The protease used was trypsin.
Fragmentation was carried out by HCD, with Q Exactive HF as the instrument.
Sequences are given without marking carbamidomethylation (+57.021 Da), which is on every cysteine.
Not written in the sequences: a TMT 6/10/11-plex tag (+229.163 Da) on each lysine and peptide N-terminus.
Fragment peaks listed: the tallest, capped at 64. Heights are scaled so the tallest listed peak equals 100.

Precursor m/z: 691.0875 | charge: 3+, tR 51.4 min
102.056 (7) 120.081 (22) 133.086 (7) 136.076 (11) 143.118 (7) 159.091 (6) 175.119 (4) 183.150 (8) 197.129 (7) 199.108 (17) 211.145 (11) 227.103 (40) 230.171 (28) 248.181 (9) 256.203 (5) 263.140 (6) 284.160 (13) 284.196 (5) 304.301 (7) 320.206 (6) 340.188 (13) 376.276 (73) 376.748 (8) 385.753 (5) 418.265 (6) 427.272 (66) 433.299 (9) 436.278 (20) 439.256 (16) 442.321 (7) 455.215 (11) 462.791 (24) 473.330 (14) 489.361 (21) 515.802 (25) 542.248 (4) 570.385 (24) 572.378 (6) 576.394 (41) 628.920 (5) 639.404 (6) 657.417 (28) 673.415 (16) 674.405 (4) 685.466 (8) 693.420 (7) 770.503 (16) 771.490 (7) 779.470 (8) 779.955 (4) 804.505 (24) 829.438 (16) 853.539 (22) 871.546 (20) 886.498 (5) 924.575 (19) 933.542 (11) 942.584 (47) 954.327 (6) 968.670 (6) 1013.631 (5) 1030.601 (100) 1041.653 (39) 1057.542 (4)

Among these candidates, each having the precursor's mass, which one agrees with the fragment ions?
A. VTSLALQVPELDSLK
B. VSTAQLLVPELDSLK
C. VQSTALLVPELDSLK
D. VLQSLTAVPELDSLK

D.

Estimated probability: 0.99
Explained peaks: E immonium at 102.056, internal-VP at 197.129, internal-PE-CO at 199.108, internal-PE at 227.103, cleaved tag at 230.171, internal-PEL at 340.188, y1 at 376.276, internal-VPEL at 439.256, b2 at 442.321, internal-PELD at 455.215, y2 at 489.361, y7++ at 515.802, internal-PELDS at 542.248, b3 at 570.385, y3 at 576.394, b4-H2O at 639.404, b4 at 657.417, y4-H2O at 673.415, b5 at 770.503, y5 at 804.505, b6-H2O at 853.539, b6 at 871.546, b7-H2O at 924.575, y6 at 933.542, b7 at 942.584, y7 at 1030.601, b8 at 1041.653